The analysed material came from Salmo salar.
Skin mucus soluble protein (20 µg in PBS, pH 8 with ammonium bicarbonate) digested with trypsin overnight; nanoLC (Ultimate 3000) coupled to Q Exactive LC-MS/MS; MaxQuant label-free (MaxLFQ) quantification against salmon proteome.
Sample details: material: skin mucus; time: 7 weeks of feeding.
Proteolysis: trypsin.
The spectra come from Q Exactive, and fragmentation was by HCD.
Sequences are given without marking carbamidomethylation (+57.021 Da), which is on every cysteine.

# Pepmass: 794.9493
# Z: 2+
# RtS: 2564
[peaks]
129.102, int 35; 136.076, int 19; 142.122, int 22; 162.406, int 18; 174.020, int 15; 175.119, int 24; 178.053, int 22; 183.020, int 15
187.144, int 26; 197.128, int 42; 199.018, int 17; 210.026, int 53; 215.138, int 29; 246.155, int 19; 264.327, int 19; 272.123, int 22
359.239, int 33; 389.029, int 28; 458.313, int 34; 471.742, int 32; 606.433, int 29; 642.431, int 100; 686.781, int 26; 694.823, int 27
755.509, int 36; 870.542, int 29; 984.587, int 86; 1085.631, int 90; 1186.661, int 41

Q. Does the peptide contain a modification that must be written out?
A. No modification to report.

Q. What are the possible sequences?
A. ITTSTTNDLALVIAR (0.99)

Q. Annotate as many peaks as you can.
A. [(175.119, "y1"), (246.155, "y2"), (359.239, "y3"), (458.313, "y4"), (642.431, "y6"), (755.509, "y7"), (870.542, "y8"), (984.587, "y9"), (1085.631, "y10"), (1186.661, "y11"), (215.138, "b2"), (197.128, "b2-H2O"), (187.144, "a2")]

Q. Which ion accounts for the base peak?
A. m/z: 642.431 | Ion: y6 | Description: the last 6 residues (ALVIAR), charge 1+